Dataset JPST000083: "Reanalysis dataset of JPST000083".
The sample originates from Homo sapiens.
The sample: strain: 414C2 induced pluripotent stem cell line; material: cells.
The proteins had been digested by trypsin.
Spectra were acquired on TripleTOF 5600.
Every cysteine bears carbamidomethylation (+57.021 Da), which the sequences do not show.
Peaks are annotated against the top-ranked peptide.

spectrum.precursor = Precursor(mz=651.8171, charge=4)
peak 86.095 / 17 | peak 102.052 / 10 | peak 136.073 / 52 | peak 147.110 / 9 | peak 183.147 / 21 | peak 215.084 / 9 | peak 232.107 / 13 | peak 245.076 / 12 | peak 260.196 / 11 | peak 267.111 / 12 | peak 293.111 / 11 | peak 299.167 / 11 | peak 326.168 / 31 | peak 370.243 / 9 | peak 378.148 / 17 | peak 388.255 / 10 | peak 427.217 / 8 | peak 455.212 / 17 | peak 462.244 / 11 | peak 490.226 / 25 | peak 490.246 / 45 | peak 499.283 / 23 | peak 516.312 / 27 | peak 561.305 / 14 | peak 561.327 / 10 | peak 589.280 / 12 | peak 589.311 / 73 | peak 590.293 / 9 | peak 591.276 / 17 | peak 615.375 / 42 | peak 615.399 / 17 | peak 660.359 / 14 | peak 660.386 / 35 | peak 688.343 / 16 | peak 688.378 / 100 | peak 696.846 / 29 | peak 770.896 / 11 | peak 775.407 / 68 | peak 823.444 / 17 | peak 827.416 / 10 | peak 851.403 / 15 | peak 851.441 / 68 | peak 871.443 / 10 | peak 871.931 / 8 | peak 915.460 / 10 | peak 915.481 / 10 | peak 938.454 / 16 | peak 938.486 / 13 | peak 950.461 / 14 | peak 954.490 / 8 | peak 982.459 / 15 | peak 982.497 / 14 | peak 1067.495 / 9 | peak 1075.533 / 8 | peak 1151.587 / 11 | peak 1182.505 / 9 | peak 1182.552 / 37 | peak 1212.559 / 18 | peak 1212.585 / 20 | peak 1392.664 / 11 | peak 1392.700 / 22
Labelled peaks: 86.095 (immonium L/I) | 136.073 (immonium Y) | 147.110 (y1) | 245.076 (internal DE) | 260.196 (y2) | 293.111 (internal EY) | 370.243 (y3-H2O) | 388.255 (y3) | 455.212 (internal EPID) | 462.244 (a4) | 490.246 (b4) | 499.283 (y4-NH3) | 516.312 (y4) | 589.311 (b5) | 615.375 (y5) | 660.386 (a6) | 688.343 (y11-NH3^2) | 688.378 (b6) | 696.846 (y11^2) | 775.407 (y6) | 823.444 (a7) | 851.441 (b7) | 938.486 (y7) | 954.490 (a8) | 982.497 (b8) | 1182.552 (y9) | 1212.559 (b10) | 1392.700 (y11)
First choice: RGFEVVYMTEPIDEYCVQQLK, confident
Modifications: only the fixed ones
Elemental formula: C116H178N28O36S2
Calculated monoisotopic mass: 2603.2400 Da
Mass error: -0.3 ppm
Matched intensity: 65%
Protein: Heat shock protein HSP 90-beta (HSP90AB1, P08238)
Protein positions: 506-526
Protein's organism: Homo sapiens
Residues whose order the peaks leave open: R1-E4, T9-E10, P11-I12, D13-E14